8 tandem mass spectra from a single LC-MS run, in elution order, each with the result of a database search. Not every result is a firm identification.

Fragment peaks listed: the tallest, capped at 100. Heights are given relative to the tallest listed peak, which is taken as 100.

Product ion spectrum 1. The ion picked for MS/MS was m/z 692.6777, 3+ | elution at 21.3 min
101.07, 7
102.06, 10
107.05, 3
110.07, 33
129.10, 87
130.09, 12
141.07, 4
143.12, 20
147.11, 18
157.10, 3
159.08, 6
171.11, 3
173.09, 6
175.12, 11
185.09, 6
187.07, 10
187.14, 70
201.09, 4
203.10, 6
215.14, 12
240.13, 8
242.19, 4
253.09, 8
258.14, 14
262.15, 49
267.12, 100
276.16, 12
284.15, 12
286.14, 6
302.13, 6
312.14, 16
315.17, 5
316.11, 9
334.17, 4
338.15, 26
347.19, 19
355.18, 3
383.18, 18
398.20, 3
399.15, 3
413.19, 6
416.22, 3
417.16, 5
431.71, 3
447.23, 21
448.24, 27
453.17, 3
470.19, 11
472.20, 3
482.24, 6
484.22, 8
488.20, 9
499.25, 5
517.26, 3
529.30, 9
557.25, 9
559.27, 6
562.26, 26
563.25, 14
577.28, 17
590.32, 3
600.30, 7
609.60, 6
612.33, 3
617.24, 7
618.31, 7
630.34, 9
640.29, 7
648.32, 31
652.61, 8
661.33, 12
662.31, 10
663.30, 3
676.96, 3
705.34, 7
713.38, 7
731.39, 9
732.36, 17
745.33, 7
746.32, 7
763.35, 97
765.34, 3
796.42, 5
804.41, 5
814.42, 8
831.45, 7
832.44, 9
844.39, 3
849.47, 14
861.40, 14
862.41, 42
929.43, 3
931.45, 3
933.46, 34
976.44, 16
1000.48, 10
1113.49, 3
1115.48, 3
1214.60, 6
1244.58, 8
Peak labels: 175.12 -> y1 +R; 862.41 -> y7; 431.71 -> y7 2+; 933.46 -> y8 +A; 258.14 -> b2 +KE; 1214.60 -> b10; 240.13 -> b2-H2O; 557.25 -> b4-H2O; 499.25 -> b8-H2O 2+; 101.07 -> immonium Q; 102.06 -> immonium E
Hits:
#1 KEWMQALQQAMAEQ[Deamidated]RAR - very weak, 35%
#2 something else - moderate, 65%

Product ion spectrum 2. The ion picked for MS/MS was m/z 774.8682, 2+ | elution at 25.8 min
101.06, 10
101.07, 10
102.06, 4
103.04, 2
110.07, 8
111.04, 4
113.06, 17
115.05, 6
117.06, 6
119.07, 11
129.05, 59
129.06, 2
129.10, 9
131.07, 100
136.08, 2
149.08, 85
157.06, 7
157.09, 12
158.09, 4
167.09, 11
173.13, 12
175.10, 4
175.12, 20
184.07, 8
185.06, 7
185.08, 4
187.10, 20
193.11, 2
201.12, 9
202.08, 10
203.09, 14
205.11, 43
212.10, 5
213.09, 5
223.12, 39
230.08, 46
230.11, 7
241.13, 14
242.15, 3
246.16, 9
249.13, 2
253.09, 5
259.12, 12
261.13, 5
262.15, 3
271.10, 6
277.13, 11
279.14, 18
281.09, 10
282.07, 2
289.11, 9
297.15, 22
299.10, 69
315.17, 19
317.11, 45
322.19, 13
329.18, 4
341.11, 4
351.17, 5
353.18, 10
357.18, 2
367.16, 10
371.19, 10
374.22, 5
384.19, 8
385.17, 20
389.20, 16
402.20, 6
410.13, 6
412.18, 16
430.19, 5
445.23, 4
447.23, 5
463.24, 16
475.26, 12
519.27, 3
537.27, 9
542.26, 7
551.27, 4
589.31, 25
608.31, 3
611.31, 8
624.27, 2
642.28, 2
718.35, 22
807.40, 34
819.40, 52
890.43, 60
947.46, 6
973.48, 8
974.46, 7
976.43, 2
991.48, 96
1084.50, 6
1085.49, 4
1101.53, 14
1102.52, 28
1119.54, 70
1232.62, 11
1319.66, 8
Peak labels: 175.12 -> y1 +R; 246.16 -> y2 +A; 374.22 -> y3 +Q; 475.26 -> y4 +T; 589.31 -> y5 +N; 718.35 -> y6 +E; 819.40 -> y7 +T; 890.43 -> y8 +A; 991.48 -> y9 +T; 1119.54 -> y10 +Q; 1232.62 -> y11 +L; 1319.66 -> y12 +S; 230.08 -> b2 +NN[Deamidated]; 317.11 -> b3 +S; 430.19 -> b4 +L; 158.09 -> y1-NH3; 973.48 -> y9-H2O; 974.46 -> y9-NH3; 1101.53 -> y10-H2O; 1102.52 -> y10-NH3; 551.27 -> y10-H2O 2+; 299.10 -> b3-H2O; 412.18 -> b4-H2O; 202.08 -> a2; 289.11 -> a3; 402.20 -> a4; 173.13 -> int SL-CO; 201.12 -> int SL; 212.10 -> int QT-H2O; 230.11 -> int QT; 242.15 -> int LQ; 329.18 -> int SLQ; 101.07 -> immonium Q; 102.06 -> immonium E
Hits:
#1 NN[Deamidated]SLQTATENTQAR - moderate, 70%
#2 N[Deamidated]NSLQTATENTQAR - very weak, 30%
These differ only in where the modification sits.

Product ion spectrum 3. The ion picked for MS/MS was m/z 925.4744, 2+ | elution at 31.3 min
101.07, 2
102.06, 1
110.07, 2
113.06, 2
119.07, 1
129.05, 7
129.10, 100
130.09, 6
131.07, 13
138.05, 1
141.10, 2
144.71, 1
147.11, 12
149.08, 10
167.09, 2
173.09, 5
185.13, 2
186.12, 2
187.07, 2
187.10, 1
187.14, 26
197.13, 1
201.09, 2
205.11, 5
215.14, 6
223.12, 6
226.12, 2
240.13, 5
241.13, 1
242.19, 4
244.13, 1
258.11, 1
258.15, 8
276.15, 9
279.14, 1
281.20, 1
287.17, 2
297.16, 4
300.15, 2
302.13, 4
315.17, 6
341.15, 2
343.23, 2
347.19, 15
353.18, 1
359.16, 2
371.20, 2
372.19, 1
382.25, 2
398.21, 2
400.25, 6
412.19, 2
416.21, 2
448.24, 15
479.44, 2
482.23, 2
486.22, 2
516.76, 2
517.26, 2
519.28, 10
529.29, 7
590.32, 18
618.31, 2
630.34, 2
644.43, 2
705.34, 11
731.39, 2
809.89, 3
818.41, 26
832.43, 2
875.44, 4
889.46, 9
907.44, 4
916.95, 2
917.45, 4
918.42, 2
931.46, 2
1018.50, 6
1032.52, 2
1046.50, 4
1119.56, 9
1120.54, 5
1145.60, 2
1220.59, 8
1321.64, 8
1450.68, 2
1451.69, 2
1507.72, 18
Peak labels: no assignments
Hits: no reliable match

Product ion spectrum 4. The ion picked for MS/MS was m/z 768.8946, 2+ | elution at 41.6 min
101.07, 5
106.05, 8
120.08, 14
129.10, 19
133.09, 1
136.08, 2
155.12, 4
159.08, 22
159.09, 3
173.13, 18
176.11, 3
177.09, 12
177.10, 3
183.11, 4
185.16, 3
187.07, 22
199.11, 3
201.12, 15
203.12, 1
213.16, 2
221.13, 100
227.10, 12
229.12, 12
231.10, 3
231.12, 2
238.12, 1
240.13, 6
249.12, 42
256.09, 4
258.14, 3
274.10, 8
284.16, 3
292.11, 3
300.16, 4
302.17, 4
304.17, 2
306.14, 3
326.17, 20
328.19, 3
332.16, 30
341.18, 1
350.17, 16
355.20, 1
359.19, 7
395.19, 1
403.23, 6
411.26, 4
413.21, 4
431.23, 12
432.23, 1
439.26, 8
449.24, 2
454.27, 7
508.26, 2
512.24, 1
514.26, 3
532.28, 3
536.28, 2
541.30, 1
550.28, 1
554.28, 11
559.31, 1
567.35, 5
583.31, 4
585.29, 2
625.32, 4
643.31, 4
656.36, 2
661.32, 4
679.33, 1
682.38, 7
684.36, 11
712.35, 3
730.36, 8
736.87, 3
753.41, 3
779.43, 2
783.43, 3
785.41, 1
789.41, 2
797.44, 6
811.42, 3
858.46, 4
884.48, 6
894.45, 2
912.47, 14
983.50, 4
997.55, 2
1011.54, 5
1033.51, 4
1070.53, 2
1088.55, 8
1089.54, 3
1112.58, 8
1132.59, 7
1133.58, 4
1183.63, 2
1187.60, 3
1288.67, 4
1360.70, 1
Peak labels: 106.05 -> y1 +S; 177.09 -> y2 +A; 292.11 -> y3 +D; 730.36 -> y7; 858.46 -> y8 +K; 1088.55 -> y10 +TE; 1187.60 -> y11 +V; 1288.67 -> y12 +T; 249.12 -> b2 +TF; 350.17 -> b3 +T; 449.24 -> b4 +V; 550.28 -> b5 +T; 679.33 -> b6 +E; 1033.51 -> b9 +KPE; 1132.59 -> b10 +V; 1360.70 -> b12 +ID; 159.08 -> y2-H2O; 274.10 -> y3-H2O; 712.35 -> y7-H2O; 1070.53 -> y10-H2O; 231.12 -> b2-H2O; 332.16 -> b3-H2O; 431.23 -> b4-H2O; 532.28 -> b5-H2O; 661.32 -> b6-H2O; 789.41 -> b7-H2O; 508.26 -> b9-H2O 2+; 221.13 -> a2; 173.13 -> int TV-CO; 183.11 -> int TV-H2O; 185.16 -> int VI-CO; 187.07 -> int DA; 199.11 -> int PE-CO; 201.12 -> int TV; 213.16 -> int VI; 227.10 -> int PE; 229.12 -> int EV; 231.10 -> int TE; 240.13 -> int EK-H2O; 258.14 -> int EK; 284.16 -> int TVT-H2O; 300.16 -> int IDA; 302.17 -> int TVT; 326.17 -> int PEV; 328.19 -> int VID; 341.18 -> int TEK-H2O; 359.19 -> int TEK; 439.26 -> int PEVI; 454.27 -> int KPEV; 554.28 -> int PEVID; 625.32 -> int PEVIDA; 120.08 -> immonium F
Hits:
#1 TFTVTEKPEVIDAS - very strong, 99%

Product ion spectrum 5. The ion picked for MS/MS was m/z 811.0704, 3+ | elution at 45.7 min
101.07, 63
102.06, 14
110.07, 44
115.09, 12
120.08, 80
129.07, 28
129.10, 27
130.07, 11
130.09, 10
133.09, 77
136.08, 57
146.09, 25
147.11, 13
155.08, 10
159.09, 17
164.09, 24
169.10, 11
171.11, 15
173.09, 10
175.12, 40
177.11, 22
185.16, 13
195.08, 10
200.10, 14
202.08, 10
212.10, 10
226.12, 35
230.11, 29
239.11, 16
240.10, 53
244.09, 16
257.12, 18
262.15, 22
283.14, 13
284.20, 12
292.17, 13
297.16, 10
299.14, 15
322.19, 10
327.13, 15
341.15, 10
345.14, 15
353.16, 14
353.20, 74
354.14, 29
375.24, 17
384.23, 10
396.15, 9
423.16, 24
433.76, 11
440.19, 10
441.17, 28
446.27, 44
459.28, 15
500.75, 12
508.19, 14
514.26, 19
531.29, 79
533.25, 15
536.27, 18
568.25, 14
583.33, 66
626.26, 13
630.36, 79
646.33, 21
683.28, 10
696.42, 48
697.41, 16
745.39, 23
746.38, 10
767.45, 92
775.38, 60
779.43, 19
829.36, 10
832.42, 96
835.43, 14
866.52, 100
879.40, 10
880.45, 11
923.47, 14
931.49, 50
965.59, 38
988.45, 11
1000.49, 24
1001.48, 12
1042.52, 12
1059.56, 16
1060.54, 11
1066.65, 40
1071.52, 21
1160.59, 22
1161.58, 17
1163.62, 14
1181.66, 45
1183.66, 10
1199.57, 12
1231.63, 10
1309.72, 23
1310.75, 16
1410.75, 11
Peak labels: 175.12 -> y1 +R; 262.15 -> y2 +S; 531.29 -> y5 +PAT; 630.36 -> y6 +V; 745.39 -> y7 +D; 832.42 -> y8 +S; 931.49 -> y9 +V; 1059.56 -> y10 +Q; 1160.59 -> y11 +T; 1231.63 -> y12 +A; 533.25 -> b4; 646.33 -> b5 +L; 775.38 -> b6 +E; 1000.49 -> b8 +PQ; 500.75 -> b8 2+; 1071.52 -> b9 +A; 536.27 -> b9 2+; 1199.57 -> b10 +Q; 514.26 -> y5-NH3; 1042.52 -> y10-NH3; 297.16 -> int PQA; 101.07 -> immonium Q; 102.06 -> immonium E; 110.07 -> immonium H; 120.08 -> immonium F
Hits:
#1 FTFHLEPQAQATQVSDVPATSR selected as M+1 - moderate, 80%
#2 FTFHLEPQAQ[Deamidated]ATQVSDVPATSR - very weak, 5%
#3 something else - very weak, 15%

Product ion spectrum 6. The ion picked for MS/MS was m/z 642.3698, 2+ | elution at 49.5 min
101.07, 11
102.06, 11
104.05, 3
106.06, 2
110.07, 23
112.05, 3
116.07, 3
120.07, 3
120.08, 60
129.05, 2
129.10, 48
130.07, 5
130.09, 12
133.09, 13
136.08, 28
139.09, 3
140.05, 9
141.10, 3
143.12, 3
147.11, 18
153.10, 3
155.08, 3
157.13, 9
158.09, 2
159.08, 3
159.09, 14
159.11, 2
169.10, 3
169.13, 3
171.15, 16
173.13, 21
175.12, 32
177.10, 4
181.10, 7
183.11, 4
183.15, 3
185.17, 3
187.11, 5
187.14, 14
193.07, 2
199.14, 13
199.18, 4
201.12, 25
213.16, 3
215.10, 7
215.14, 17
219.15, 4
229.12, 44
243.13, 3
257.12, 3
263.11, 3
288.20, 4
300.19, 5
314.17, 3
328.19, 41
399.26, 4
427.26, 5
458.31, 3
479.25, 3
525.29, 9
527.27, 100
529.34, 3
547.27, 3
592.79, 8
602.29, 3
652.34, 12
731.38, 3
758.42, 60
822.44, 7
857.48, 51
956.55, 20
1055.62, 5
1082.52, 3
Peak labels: 175.12 -> y1 +R; 288.20 -> y2 +L; 458.31 -> y4 +GI; 529.34 -> y5 +A; 758.42 -> y7 +N[Deamidated]N; 857.48 -> y8 +V; 956.55 -> y9 +V; 1055.62 -> y10 +V; 229.12 -> b2 +ID; 328.19 -> b3 +V; 427.26 -> b4 +V; 158.09 -> y1-NH3; 201.12 -> a2; 300.19 -> a3; 399.26 -> a4; 314.17 -> int DVV
Hits:
#1 IDVVVN[Deamidated]NAGILR - weak, 55%
#2 IDVVVNN[Deamidated]AGILR - weak, 40%
These differ only in where the modification sits.

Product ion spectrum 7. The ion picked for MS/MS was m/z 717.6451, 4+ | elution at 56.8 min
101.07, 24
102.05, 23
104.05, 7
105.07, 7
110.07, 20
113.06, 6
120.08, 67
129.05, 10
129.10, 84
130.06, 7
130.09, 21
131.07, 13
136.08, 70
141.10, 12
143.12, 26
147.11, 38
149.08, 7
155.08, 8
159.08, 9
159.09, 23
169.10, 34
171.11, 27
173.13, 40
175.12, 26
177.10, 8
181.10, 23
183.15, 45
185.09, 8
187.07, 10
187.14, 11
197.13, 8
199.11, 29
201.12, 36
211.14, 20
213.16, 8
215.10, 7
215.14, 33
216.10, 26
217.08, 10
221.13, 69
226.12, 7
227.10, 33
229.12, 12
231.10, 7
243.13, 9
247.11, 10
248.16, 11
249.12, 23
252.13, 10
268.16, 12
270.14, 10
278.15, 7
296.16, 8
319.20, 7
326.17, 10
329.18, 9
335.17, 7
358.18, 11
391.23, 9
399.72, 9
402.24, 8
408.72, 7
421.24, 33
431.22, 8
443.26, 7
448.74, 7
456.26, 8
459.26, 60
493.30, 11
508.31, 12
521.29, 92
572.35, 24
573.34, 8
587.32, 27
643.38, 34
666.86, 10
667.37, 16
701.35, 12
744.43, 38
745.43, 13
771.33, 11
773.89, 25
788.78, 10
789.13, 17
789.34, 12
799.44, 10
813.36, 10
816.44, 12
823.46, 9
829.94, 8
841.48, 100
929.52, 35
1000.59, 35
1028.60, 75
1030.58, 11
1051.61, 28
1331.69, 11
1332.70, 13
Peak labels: 175.12 -> y1 +R; 402.24 -> y4 +LGG; 459.26 -> y5 +G; 572.35 -> y6 +L; 643.38 -> y7 +A; 744.43 -> y8 +T; 841.48 -> y9 +P; 421.24 -> y9 2+; 1051.61 -> y11 +PL; 521.29 -> b5; 816.44 -> b8 +PPT; 408.72 -> b8 2+; 929.52 -> b9 +L; 1028.60 -> b10 +V; 399.72 -> b8-H2O 2+; 456.26 -> b9-H2O 2+; 493.30 -> a5; 216.10 -> int GSA; 252.13 -> int ATP-H2O; 268.16 -> int AVP; 270.14 -> int ATP; 278.15 -> int PPT-H2O; 296.16 -> int PPT; 358.18 -> int PLM[Oxidation]; 508.31 -> int PPTLV; 104.05 -> immonium M; 110.07 -> immonium H
Hits:
#1 RGHAVPPTLVPLM[Oxidation]N[Deamidated]GSATPLPTALGLGGR - strong, 85%
#2 something else - very weak, 15%

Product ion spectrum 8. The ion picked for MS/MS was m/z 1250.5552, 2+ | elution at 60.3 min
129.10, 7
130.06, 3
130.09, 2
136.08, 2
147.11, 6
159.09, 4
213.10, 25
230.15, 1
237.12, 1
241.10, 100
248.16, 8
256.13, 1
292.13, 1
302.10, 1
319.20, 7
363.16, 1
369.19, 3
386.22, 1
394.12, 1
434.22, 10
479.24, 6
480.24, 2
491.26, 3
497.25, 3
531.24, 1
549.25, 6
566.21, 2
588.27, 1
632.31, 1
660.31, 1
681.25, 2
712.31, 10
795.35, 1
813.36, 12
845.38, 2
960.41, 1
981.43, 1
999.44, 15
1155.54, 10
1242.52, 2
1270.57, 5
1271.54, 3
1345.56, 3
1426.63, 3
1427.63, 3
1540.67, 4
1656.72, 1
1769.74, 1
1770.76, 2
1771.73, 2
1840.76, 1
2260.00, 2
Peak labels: no assignments
Hits: unassigned

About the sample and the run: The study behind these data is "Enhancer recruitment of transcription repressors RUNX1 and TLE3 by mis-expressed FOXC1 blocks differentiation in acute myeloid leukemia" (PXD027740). Species of origin: Homo sapiens. The sample: strain: Fujioka; material: cultured cells, crosslinked nuclear lysate; clinical group: acute myeloid leukemia; treatment: FOXC1 antibody pull-down; extract: RIME immunoprecipitate. Digestion was done with trypsin. Data were collected with HCD fragmentation on Q Exactive.